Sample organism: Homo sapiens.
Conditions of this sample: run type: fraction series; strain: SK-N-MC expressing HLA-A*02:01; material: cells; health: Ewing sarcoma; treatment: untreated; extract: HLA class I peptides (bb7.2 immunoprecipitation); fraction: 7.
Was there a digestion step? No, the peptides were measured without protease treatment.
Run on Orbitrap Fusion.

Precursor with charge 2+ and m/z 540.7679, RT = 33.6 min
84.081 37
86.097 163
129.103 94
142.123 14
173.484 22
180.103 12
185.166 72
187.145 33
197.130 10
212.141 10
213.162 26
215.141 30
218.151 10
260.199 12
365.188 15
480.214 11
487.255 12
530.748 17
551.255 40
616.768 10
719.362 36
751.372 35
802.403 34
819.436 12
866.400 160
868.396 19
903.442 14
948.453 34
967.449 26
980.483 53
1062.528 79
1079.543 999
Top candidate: LTDSLADM[Oxidation]KA [99%]
Modifications: oxidation on M8; Mass error: +4.0 ppm; Matched intensity: 29%; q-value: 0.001; Protein match: Monofunctional C1-tetrahydrofolate synthase, mitochondrial (MTHFD1L, Q6UB35); Location: 618-627; Precursor neutral mass: 1079.521 Da; Order taken from the database: S4-L5, K9-A10
Fragment assignments: immonium K-NH3 at 84.081; immonium L/I at 86.097; a2 at 187.145; b2-H2O at 197.130; b2 at 215.141; y2 at 218.151; y3 at 365.188; y4 at 480.214; y5-CH4SO at 487.255; y5 at 551.255; y7 at 751.372; y8-CH4SO at 802.403; y8 at 866.400; y9 at 967.449